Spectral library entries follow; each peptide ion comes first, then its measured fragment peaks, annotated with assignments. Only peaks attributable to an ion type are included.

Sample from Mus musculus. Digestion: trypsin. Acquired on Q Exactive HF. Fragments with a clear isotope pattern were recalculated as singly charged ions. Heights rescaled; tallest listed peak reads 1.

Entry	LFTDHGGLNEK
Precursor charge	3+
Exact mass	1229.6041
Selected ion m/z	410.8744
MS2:
147.1131  1.00 y(1)
233.1644  0.36 a(2)
617.3264  0.29 y(6)
754.3848  0.42 y(7)
869.4147  0.10 y(8)
970.4601  0.49 y(9)
1117.5308  0.35 y(10)
END
How sure: 0.99

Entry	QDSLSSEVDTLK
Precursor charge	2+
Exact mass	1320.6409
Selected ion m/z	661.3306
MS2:
147.1129  0.36 y(1)
216.0978  0.06 a(2)
227.0661  0.08 b(2)-NH3
244.0929  0.14 b(2)
313.1140  0.13 b(3)-H2O
314.0984  0.07 b(3)-NH3
361.2448  0.11 y(3)
575.3394  0.09 y(5)
704.3865  0.09 y(6)
791.4140  0.47 y(7)
878.4493  1.00 y(8)
1078.5607  0.22 y(10)
END
How sure: 0.99

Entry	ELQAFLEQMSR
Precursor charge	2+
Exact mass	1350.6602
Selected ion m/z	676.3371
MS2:
175.1189  0.16 y(1)
200.1027  0.09 int. QA
215.1386  0.35 a(2)
219.0793  0.05 int. MS
225.1228  0.15 b(2)-H2O
242.1492  0.11 int. LQ
243.1333  0.11 b(2)
262.1503  0.10 y(2)
353.1812  0.58 b(3)-H2O
371.1918  0.19 b(3)
393.1905  0.09 y(3)
424.2178  0.22 b(4)-H2O
521.2493  0.21 y(4)
650.2916  0.57 y(5)
763.3762  0.71 y(6)
910.4442  0.99 y(7)
981.4809  1.00 y(8)
1091.5284  0.21 y(9)-H2O
1092.5117  0.08 y(9)-NH3
1109.5381  0.28 y(9)
END
How sure: 0.99

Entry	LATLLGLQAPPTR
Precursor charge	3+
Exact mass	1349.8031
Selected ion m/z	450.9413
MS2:
157.1334  0.12 a(2)
158.0921  0.04 y(1)-NH3
175.1187  0.23 y(1)
185.1286  0.04 b(2)
235.6395  0.23 y(4)++
268.1649  0.06 b(3)-H2O
326.1822  0.04 y(6)-H2O++
373.2183  0.22 y(3)
385.2445  0.03 int. TLLG
453.2463  0.06 y(4)-NH3
470.2716  1.00 y(4)
541.3091  0.58 y(5)
541.3693  0.03 a(6)
551.3550  0.21 b(6)-H2O
569.3653  0.06 b(6)
652.3435  0.06 y(6)-NH3
664.4359  0.04 b(7)-H2O
669.3679  0.21 y(6)
839.4727  0.06 y(8)
END
How sure: 0.99